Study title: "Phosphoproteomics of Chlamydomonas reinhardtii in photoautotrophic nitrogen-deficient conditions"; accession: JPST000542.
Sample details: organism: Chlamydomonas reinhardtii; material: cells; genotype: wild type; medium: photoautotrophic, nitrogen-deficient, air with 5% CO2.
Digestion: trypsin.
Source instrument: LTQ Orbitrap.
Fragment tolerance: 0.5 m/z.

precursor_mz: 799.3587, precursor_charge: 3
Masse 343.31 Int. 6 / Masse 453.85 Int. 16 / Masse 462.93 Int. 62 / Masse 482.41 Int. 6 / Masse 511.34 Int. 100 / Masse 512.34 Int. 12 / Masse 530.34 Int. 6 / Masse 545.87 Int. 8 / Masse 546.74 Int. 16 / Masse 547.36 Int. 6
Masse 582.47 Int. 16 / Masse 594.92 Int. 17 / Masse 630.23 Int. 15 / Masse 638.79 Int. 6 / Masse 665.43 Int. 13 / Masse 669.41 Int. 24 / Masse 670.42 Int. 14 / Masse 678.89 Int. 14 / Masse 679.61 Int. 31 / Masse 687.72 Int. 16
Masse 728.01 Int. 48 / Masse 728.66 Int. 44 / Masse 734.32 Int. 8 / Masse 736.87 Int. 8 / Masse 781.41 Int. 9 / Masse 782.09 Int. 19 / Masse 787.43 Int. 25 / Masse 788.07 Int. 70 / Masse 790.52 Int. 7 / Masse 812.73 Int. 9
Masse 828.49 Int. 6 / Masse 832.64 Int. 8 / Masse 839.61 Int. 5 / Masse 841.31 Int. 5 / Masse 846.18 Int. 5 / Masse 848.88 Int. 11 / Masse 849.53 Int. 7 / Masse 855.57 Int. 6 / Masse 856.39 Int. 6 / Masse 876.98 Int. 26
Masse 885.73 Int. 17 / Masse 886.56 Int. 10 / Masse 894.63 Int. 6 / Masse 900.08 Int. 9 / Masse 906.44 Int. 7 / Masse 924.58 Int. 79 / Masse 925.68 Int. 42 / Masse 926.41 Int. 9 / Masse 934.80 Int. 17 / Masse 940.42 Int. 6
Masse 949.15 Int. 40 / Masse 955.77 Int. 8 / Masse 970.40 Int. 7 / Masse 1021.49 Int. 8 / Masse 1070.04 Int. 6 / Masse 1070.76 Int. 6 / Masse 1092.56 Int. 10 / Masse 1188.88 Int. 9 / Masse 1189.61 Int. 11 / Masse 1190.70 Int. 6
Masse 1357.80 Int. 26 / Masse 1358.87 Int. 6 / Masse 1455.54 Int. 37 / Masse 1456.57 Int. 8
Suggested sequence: QELESLRS(+79.97)NS(+79.97)PAPASSAPAPAR
Est. probability: 70%
Other candidates: QELES(+79.97)LRSNS(+79.97)PAPASSAPAPAR, probability 20%; QELES(+79.97)LRS(+79.97)NSPAPASSAPAPAR, probability 5%
Precursor neutral mass: 2395.054 Da
Peaks accounted for, taking the likeliest candidate: y5 = 511.34 | y10 = 924.58 | y10^2+ = 462.93 | b12-H2O^2+ = 728.01 | y10 M+1 = 925.68 | y18^2+ = 949.15 | y7 = 669.41 | y12^2+ = 546.74 | y14^2+ or b12-H3PO4^2+ = 687.72 | y6 = 582.47 | y13^2+ = 630.23 | y16^2+ = 848.88 | y12 = 1092.56 | y18-H3PO4^2+ = 900.08 | y10-H2O = 906.44 | a7 = 828.49 | b17-H3PO4^2+ = 894.63 | b15-H2O^2+ = 855.57 | b4-H2O = 482.41 | y20^2+ = 1070.04